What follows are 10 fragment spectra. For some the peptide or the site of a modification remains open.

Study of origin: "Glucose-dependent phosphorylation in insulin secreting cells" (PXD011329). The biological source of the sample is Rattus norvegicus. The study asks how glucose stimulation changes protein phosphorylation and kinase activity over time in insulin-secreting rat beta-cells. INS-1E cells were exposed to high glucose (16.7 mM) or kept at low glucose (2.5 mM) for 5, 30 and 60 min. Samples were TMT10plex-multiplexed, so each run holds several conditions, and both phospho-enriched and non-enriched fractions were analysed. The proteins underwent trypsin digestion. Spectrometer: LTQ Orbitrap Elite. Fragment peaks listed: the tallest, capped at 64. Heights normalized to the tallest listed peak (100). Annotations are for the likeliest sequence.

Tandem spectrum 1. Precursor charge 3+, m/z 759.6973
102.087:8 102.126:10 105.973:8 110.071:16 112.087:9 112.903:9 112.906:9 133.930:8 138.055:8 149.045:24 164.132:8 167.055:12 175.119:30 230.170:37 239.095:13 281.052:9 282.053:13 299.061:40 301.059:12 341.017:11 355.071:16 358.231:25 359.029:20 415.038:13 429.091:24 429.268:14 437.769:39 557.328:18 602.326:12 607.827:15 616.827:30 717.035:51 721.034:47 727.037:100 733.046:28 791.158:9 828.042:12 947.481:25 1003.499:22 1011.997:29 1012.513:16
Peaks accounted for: 112.087 = immonium R-NH3, 175.119 = y1, 230.170 = intact tag, 358.231 = b1, 429.268 = b2, 437.769 = y5 2+, 557.328 = b3, 616.827 = y9-H3PO4 2+, 727.037 = precursor-H3PO4 3+, 947.481 = b7
Suggested sequence: (tmt)-QAQTSSDS(ph)SSDK(tmt)NVER, probability 0.30 / (tmt)-QAQTSSDSS(ph)SDK(tmt)NVER, probability 0.30 / (tmt)-QAQTSSDSSS(ph)DK(tmt)NVER, probability 0.30
Same sequence; the site is what is uncertain.

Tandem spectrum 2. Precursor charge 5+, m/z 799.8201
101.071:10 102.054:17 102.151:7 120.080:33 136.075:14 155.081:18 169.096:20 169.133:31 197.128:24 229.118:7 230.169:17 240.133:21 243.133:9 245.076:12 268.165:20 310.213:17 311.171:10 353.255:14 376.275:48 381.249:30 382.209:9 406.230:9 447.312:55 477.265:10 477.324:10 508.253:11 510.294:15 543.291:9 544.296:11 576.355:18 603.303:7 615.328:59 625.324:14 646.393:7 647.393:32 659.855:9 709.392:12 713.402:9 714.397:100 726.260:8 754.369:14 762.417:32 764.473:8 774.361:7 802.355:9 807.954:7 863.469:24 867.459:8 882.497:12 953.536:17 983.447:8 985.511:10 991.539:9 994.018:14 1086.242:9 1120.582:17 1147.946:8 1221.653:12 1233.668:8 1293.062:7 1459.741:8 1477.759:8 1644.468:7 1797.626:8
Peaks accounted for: 101.071 = immonium Q, 102.054 = immonium E, 155.081 = int(PG), 169.096 = int(PA), 169.133 = int(VP-CO), 197.128 = int(VP), 230.169 = intact tag, 240.133 = int(PAA), 243.133 = int(LE), 245.076 = int(ED), 268.165 = int(AVP), 310.213 = int(PVI), 311.171 = int(PAAA), 376.275 = y1, 381.249 = int(PVIA), 382.209 = int(PAAAA), 447.312 = y2, 510.294 = int(PGILE), 544.296 = b3, 576.355 = y3, 615.328 = b4, 625.324 = int(PGILED), 647.393 = y4, 714.397 = b5, 762.417 = y5, 863.469 = y6, 882.497 = b7, 953.536 = b8, 985.511 = y16-NH3 2+, 991.539 = y7, 994.018 = y16 2+, 1120.582 = y8, 1221.653 = b12-H3PO4, 1233.668 = y9, 1477.759 = y26-NH3 2+
Suggested sequence: (tmt)-NEAAVPAAAAGS(ph)PVPVIAIPGILEDELEQTDAEAK(tmt), probability 0.90

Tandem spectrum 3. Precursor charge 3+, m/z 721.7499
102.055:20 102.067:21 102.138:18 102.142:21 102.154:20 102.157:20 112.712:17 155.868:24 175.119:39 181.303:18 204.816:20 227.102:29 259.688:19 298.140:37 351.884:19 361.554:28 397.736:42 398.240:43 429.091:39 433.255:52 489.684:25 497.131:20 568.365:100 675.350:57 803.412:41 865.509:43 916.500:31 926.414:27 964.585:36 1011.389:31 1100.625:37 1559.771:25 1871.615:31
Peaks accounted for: 102.055 = immonium E, 175.119 = y1, 568.365 = b3, 675.350 = y6, 803.412 = y7, 865.509 = b6, 916.500 = y8, 964.585 = b7, 1100.625 = y10
Suggested sequence: (tmt)-LPQPEAVVALLQGVQTDR, probability 0.90

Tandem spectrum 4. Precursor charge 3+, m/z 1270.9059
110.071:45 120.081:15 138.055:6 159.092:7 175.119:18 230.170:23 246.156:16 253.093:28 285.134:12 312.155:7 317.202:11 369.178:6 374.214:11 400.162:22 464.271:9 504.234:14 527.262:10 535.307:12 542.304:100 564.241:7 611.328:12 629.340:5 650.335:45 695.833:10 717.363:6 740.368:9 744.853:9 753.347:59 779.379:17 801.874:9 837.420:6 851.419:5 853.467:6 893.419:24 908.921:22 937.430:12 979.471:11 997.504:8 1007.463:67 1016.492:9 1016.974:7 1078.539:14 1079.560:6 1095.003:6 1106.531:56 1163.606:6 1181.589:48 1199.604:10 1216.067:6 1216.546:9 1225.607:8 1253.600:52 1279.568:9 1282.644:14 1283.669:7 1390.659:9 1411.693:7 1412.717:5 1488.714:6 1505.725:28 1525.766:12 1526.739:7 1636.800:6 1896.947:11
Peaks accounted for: 110.071 = immonium H, 120.081 = immonium F, 159.092 = immonium W, 175.119 = y1, 230.170 = intact tag, 246.156 = y2, 253.093 = int(HD), 285.134 = int(FH), 312.155 = int(DPV), 317.202 = b1, 369.178 = int(PVDG), 374.214 = y3, 400.162 = int(FHD), 464.271 = b2, 535.307 = b3, 542.304 = y5, 611.328 = y6-H3PO4, 650.335 = b4, 695.833 = b10 2+, 740.368 = y7-H3PO4, 753.347 = b11 2+, 779.379 = b5, 801.874 = b12 2+, 893.419 = b6, 908.921 = b14 2+, 937.430 = b15 2+, 979.471 = a7, 997.504 = y10-H3PO4, 1007.463 = b7, 1078.539 = a8, 1106.531 = b8, 1181.589 = y12-H3PO4, 1225.607 = a9, 1253.600 = b9, 1279.568 = y12, 1282.644 = y13-H3PO4, 1390.659 = b10, 1411.693 = y14-H3PO4
Suggested sequence: (tmt)-SFADENNVFHDPVDGWQNETPSGSLES(ph)PAQAR, probability 0.95

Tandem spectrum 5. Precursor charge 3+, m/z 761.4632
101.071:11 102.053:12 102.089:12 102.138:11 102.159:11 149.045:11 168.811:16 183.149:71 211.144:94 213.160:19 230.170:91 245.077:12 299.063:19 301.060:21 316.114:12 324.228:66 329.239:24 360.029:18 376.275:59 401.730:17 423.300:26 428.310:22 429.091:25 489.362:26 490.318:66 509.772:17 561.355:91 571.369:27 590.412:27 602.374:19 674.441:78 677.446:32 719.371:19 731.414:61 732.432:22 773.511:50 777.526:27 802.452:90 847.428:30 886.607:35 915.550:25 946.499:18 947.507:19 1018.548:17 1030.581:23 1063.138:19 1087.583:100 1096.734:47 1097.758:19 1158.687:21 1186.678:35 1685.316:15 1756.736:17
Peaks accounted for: 183.149 = int(PI-CO), 211.144 = int(PI), 213.160 = int(LV), 230.170 = intact tag, 324.228 = int(PIL), 329.239 = b1, 376.275 = y1, 423.300 = int(VPIL), 428.310 = b2, 490.318 = y2, 561.355 = y3, 602.374 = b4, 674.441 = y4, 731.414 = b5, 773.511 = y5, 802.452 = b6, 886.607 = y6, 915.550 = b7, 1030.581 = b8, 1087.583 = b9, 1096.734 = y8
Suggested sequence: (tmt)-VVSSEALDGVPILVLANK(tmt), probability 0.99

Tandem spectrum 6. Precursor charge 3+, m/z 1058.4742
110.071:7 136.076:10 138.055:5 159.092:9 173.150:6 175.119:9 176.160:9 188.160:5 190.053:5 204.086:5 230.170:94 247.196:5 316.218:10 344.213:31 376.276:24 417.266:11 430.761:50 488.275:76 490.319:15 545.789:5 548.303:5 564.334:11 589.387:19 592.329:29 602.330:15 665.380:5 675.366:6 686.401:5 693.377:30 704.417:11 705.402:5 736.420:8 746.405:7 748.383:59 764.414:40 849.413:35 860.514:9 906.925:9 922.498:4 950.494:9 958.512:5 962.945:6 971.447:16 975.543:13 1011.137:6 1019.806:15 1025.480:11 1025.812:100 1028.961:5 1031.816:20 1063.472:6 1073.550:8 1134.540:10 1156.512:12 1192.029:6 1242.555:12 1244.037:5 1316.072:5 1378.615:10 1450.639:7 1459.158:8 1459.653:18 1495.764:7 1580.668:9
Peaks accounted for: 136.076 = immonium Y, 159.092 = immonium W, 230.170 = intact tag, 316.218 = a1, 344.213 = b1, 376.276 = y1, 417.266 = a2, 430.761 = y5 2+, 488.275 = y6 2+, 490.319 = y2, 545.789 = y7 2+, 564.334 = a3, 589.387 = y3, 592.329 = b3, 602.330 = y8 2+, 665.380 = a4, 675.366 = b4-H2O, 686.401 = y4-H2O, 693.377 = b4, 704.417 = y4, 736.420 = a5, 746.405 = b5-H2O, 748.383 = y10 2+, 764.414 = b5, 849.413 = y12 2+, 860.514 = y5, 906.925 = y13 2+, 922.498 = a6, 950.494 = b6, 958.512 = y6-NH3, 971.447 = y14 2+, 975.543 = y6, 1025.812 = precursor-H3PO4 3+, 1028.961 = y15 2+, 1063.472 = y16-H3PO4 2+, 1073.550 = y7-NH3, 1134.540 = b8-H3PO4, 1156.512 = y17-H3PO4 2+, 1192.029 = y18-H3PO4 2+, 1242.555 = y19-H3PO4 2+, 1378.615 = b10-H3PO4, 1495.764 = y10, 1580.668 = b12-H3PO4
Suggested sequence: (tmt)-NTFTAWS(ph)DEDSDYEIDDRDVNK(tmt), probability 0.99

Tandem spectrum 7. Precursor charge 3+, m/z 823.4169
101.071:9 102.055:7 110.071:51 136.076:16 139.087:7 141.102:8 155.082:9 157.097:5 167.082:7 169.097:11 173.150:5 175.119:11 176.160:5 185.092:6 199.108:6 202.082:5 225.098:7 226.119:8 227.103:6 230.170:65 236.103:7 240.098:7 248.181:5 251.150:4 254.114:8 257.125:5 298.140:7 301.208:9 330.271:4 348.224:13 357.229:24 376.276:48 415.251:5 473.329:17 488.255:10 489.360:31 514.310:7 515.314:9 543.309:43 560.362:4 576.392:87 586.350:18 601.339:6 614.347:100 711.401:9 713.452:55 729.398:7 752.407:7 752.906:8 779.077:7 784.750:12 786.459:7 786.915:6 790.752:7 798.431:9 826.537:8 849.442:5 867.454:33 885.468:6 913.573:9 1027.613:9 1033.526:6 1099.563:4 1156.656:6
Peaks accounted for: 101.071 = immonium Q, 102.055 = immonium E, 110.071 = immonium H, 136.076 = immonium Y, 141.102 = int(AP-CO), 157.097 = int(PS-CO), 167.082 = int(PS-H2O), 169.097 = int(AP), 185.092 = int(PS), 202.082 = int(NS), 225.098 = int(HS), 230.170 = intact tag, 251.150 = int(LH), 257.125 = int(GQA), 301.208 = b1, 348.224 = y4-H2O 2+, 357.229 = y4 2+, 376.276 = y1, 415.251 = b3, 489.360 = y2, 514.310 = y7 2+, 515.314 = a4, 543.309 = b4, 576.392 = y3, 586.350 = a5, 614.347 = b5, 711.401 = b6, 713.452 = y4, 752.407 = y11 2+, 752.906 = y11 2+ iso1, 786.915 = y12-H3PO4 2+, 790.752 = precursor-H3PO4 3+, 798.431 = b7, 826.537 = y5, 867.454 = b8-H3PO4, 913.573 = y6, 1027.613 = y7, 1156.656 = y8
Suggested sequence: (tmt)-AGGQAPSS(ph)PSYENSLHSLK(tmt), probability 0.85 / (tmt)-AGGQAPSSPS(ph)YENSLHSLK(tmt), probability 0.10
Same sequence; the site is what is uncertain.

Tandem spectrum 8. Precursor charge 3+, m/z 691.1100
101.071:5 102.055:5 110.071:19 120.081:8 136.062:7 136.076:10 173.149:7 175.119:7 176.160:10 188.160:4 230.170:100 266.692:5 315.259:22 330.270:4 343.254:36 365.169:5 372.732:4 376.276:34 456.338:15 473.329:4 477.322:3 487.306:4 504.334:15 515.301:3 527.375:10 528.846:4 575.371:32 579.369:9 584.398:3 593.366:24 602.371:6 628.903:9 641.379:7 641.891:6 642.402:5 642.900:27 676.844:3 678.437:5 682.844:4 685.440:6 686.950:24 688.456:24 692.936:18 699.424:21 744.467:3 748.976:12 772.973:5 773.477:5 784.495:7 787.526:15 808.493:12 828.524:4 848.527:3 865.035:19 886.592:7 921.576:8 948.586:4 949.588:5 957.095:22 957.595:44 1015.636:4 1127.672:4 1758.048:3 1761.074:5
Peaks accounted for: 101.071 = immonium Q, 102.055 = immonium E, 230.170 = intact tag, 315.259 = a1, 343.254 = b1, 376.276 = y1, 456.338 = b2, 487.306 = y2-NH3, 504.334 = y2, 527.375 = b3, 528.846 = b6 2+, 575.371 = y3, 584.398 = b4, 593.366 = b7 2+, 642.900 = b8 2+, 678.437 = y8-NH3 2+, 685.440 = int(K(tmt)EVV), 686.950 = y8 2+, 688.456 = y4, 699.424 = b5, 744.467 = y9 2+, 748.976 = b10 2+, 772.973 = y10 2+, 773.477 = y10 2+ iso1, 784.495 = b11 2+, 787.526 = y5, 808.493 = y11 2+, 848.527 = b12 2+, 865.035 = y12 2+, 886.592 = y6, 1015.636 = y7
Suggested sequence: (tmt)-IIAGDK(tmt)EVVIAQK(tmt), probability 0.99

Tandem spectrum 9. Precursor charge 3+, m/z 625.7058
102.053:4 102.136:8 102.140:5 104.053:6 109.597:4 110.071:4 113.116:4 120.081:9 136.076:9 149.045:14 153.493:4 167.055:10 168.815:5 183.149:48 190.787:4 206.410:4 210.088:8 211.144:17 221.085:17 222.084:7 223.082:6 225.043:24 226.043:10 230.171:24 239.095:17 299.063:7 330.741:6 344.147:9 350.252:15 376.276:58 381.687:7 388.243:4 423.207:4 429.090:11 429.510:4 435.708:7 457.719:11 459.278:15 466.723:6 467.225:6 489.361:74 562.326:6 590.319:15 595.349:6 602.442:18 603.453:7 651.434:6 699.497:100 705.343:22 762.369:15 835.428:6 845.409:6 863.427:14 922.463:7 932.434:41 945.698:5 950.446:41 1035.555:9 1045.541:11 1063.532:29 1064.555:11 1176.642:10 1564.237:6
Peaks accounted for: 104.053 = immonium M, 183.149 = int(LP-CO), 211.144 = int(LP), 230.171 = intact tag, 350.252 = y4 2+, 376.276 = y1, 459.278 = b2, 489.361 = y2, 562.326 = a3, 590.319 = b3, 602.442 = y3, 699.497 = y4, 705.343 = b4, 762.369 = b5, 845.409 = b6-H2O, 863.427 = b6, 932.434 = b7-H2O, 950.446 = b7, 1063.532 = b8
Suggested sequence: (tmt)-TQMDGTSLLPILK(tmt), probability 0.99

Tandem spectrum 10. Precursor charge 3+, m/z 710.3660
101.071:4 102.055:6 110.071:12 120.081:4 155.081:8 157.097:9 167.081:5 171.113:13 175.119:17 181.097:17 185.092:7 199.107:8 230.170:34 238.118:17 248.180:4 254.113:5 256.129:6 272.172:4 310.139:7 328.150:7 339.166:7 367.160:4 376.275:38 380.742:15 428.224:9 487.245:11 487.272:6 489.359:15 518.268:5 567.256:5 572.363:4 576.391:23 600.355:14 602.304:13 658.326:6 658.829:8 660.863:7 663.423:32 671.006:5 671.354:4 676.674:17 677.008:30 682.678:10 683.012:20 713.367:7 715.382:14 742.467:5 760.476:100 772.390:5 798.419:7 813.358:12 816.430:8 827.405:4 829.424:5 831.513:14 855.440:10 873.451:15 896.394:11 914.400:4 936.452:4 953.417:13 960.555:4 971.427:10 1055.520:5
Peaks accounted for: 102.055 = immonium E, 155.081 = int(GP), 157.097 = int(PS-CO), 167.081 = int(PS-H2O), 171.113 = int(PT-CO), 181.097 = int(PT-H2O), 185.092 = int(PS), 199.107 = int(PT), 230.170 = intact tag, 238.118 = int(TGP-H2O), 256.129 = int(TGP), 310.139 = int(PTE-H2O), 328.150 = int(PTE), 376.275 = y1, 380.742 = y5 2+, 487.272 = b3-H3PO4, 489.359 = y2, 576.391 = y3, 600.355 = b4-H3PO4, 663.423 = y4, 715.382 = b5-H3PO4, 742.467 = y5-H2O, 760.476 = y5, 813.358 = b5, 816.430 = b6-H3PO4, 831.513 = y6, 873.451 = b7-H3PO4, 896.394 = b6-H2O, 914.400 = b6, 953.417 = b7-H2O, 960.555 = y7, 971.427 = b7
Suggested sequence: (tmt)-STS(ph)IDTGPTEAPSSLK(tmt), probability 0.95